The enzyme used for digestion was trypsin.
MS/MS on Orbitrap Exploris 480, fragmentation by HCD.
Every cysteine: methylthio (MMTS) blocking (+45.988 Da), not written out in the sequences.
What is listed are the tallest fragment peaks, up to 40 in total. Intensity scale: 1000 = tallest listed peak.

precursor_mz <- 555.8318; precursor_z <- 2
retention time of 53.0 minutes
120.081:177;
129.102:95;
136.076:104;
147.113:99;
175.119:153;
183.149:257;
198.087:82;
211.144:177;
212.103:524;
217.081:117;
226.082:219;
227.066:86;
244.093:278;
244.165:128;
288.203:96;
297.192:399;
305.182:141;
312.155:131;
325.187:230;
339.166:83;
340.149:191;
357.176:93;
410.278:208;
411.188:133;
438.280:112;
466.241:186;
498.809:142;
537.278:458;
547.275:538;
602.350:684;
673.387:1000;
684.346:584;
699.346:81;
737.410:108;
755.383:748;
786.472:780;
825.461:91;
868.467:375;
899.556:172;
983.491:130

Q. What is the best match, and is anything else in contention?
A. GGPLLAPTVSAK [almost certain]

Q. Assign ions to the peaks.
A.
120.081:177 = unassigned;
129.102:95 = y1-H2O+;
136.076:104 = unassigned;
147.113:99 = y1+;
175.119:153 = unassigned;
183.149:257 = unassigned;
198.087:82 = unassigned;
211.144:177 = unassigned;
212.103:524 = b3+;
217.081:117 = unassigned;
226.082:219 = unassigned;
227.066:86 = unassigned;
244.093:278 = unassigned;
244.165:128 = unassigned;
288.203:96 = unassigned;
297.192:399 = a4+;
305.182:141 = y3+;
312.155:131 = unassigned;
325.187:230 = b4+;
339.166:83 = unassigned;
340.149:191 = unassigned;
357.176:93 = unassigned;
410.278:208 = unassigned;
411.188:133 = unassigned;
438.280:112 = unassigned;
466.241:186 = unassigned;
498.809:142 = y10++;
537.278:458 = unassigned;
547.275:538 = unassigned;
602.350:684 = y6+;
673.387:1000 = y7+;
684.346:584 = unassigned;
699.346:81 = unassigned;
737.410:108 = unassigned;
755.383:748 = unassigned;
786.472:780 = y8+;
825.461:91 = unassigned;
868.467:375 = unassigned;
899.556:172 = y9+;
983.491:130 = unassigned

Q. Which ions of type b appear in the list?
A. b3 and b4.